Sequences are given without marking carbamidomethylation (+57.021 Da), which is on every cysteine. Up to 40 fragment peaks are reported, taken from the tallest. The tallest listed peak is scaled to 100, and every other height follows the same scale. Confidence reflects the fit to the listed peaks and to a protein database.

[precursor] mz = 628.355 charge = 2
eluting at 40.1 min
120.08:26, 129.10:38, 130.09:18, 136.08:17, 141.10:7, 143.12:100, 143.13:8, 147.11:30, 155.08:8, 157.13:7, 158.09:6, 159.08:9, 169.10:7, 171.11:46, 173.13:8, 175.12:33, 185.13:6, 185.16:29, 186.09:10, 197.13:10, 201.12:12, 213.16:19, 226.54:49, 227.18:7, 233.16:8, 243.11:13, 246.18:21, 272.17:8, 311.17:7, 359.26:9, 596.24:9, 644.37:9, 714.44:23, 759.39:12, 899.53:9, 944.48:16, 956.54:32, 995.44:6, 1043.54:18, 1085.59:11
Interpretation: GIEGGQGNALLVK, probability 0.99
Modifications: none
Elemental formula: C54H94N16O18
Monoisotopic mass: 1254.6932 Da
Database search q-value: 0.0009
Neutral mass: 1254.695 Da
Residues the ladder does not order: G1-I2, G5-Q6, G7-L10
Labelled peaks:
129.10 y1-H2O
130.09 y1-NH3
143.12 a2
147.11 y1
157.13 internal AL-CO
158.09 internal GQ-CO
171.11 b2
185.13 internal AL
185.16 internal LV-CO
186.09 internal GQ
213.16 internal LV
227.18 internal LL
243.11 internal GGQ
246.18 y2
359.26 y3
714.44 y7
899.53 y9
956.54 y10
1085.59 y11

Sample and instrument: Conditions of this sample: material: tomb wall material. Digestion was done with trypsin. The instrument in this experiment was Orbitrap Exploris 480; ions were fragmented by HCD.